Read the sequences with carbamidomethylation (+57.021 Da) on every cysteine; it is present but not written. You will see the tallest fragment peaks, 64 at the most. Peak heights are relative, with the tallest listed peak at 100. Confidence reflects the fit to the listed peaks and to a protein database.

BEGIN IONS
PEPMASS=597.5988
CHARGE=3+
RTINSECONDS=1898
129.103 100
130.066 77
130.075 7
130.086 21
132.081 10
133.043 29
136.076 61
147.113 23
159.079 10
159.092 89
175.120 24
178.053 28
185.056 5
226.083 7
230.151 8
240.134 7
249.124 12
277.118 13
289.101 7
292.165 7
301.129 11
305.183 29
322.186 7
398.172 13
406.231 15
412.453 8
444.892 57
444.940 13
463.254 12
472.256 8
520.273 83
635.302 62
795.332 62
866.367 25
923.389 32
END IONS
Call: YKFENWGACDGGTGTK
Match confidence: 99%
Mods: only the fixed ones | Monoisotopic mass: 1789.7730 Da | Explained intensity: 73% | Bonds covered: 10 of 15 | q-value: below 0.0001 | Protein: Midkine (MDK, P21741) | Protein's organism: Homo sapiens | Neutral mass: 1789.775 Da
Annotated peaks: {"129.103": "y1-H2O", "130.086": "y1-NH3", "133.043": "imm C(cam)", "136.076": "imm Y", "147.113": "y1", "159.079": "int GT", "159.092": "imm W", "230.151": "y2-H2O", "249.124": "int FE-CO", "277.118": "int FE", "292.165": "b2", "301.129": "int NW", "305.183": "y3", "398.172": "y8++", "406.231": "y4", "463.254": "y5", "520.273": "y6", "635.302": "y7", "795.332": "y8", "866.367": "y9", "923.389": "y10"}

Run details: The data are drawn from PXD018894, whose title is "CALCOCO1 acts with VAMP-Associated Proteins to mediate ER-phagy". The origin of the sample is Homo sapiens. Digestion protease: trypsin. The measurements used Q Exactive as the mass spectrometer and HCD for fragmentation.